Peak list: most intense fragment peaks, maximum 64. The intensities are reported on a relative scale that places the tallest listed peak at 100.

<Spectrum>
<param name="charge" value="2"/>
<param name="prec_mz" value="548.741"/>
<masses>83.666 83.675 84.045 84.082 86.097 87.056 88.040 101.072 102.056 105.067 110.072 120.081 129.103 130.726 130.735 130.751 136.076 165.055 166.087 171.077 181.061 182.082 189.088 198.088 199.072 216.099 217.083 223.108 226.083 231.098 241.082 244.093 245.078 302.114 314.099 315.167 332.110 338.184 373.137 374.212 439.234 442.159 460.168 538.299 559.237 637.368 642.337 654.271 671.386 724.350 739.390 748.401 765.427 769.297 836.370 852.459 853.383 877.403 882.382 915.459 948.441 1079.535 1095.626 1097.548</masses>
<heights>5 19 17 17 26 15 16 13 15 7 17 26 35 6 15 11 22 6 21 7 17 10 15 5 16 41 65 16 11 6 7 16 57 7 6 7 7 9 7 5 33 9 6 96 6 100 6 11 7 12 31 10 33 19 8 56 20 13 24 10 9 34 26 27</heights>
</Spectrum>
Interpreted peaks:
| m/z | ion |
|---|---|
| 84.05 | Imm-E-H2O |
| 84.08 | Imm-K-NH3 |
| 87.06 | a1 |
| 101.07 | Imm-Q |
| 102.06 | Imm-E |
| 120.08 | Imm-F |
| 166.09 | y1 |
| 216.10 | a2 |
| 223.11 | y2 |
| 226.08 | b2-H2O |
| 244.09 | b2 |
| 373.14 | b3 |
| 724.35 | y6 |
| 836.37 | y7-NH3 |
| 853.38 | y7 |
Top hit: NEEKMQNGF
How sure: confident
Modifications: none; Elemental formula: C45H69N13O17S; Bonds covered: 4 of 8; Protein: Nibrin (NBN, O60934); Protein positions: 79-87; Protein's organism: Homo sapiens

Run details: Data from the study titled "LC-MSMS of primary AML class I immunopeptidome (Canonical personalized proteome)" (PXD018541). Biological source: Homo sapiens. The sample: material: xenograft tumor from NSG mouse; clinical group: acute myeloid leukemia; extract: MHC class I peptides. Digestion protocol: none (no protease). Instrument of acquisition: Q Exactive HF.